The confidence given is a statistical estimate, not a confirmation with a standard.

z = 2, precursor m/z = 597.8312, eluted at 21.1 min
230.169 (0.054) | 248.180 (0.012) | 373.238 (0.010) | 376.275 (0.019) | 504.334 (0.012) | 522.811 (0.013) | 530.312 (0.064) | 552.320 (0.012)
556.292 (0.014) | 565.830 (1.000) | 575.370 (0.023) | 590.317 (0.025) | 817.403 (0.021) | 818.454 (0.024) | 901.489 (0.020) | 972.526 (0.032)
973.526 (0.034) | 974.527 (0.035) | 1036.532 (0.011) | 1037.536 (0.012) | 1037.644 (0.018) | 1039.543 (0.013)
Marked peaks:
- intact tag, 230.169
- y1+, 376.275
- y3+, 504.334
- b3-CH4SO+, 556.292
- precursor-CH4SO++, 565.830
- y4+, 575.370
- y6+, 818.454
Shortlist: {"[+229.1629]-M[+15.9949]NEAGAK[+229.1629]": "high"}
Mass error: -0.1 ppm
Share of listed intensity explained: 77%
Bonds covered: 4 of 6
Precursor neutral mass: 1193.648 Da
Residues whose order the peaks leave open: N2-E3, G5-A6

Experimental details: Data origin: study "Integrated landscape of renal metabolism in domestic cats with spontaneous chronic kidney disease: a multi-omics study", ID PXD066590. The analysed material came from Felis catus. Recorded for this sample: material: kidney cortex. Proteolysis: trypsin. For these measurements the instrument was Orbitrap Fusion Lumos.